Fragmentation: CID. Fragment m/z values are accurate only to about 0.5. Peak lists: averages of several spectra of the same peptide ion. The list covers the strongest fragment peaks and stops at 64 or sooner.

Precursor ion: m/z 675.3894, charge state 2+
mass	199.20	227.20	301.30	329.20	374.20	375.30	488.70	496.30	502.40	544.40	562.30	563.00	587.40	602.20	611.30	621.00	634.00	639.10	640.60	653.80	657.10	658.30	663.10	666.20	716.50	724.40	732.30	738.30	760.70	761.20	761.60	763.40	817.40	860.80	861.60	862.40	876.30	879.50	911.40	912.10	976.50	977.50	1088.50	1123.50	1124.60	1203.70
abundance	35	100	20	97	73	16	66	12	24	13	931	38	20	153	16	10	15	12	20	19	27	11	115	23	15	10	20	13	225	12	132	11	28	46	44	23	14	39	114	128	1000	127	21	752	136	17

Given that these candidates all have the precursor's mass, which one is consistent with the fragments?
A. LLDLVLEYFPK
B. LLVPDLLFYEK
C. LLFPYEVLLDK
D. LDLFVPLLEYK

The answer is C, LLFPYEVLLDK. Matching the b and y ions to the spectrum gives 4 for A, 5 for B, 14 for C and 3 for D.

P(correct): 0.99
Fragment matches: 199.20 (a2); 227.20 (b2); 374.20 (b3); 488.70 (y8 2+); 562.30 (y9 2+); 763.40 (b6); 879.50 (y7); 976.50 (y8); 977.50 (y8 isotope); 1088.50 (b9); 1123.50 (y9); 1124.60 (y9 isotope)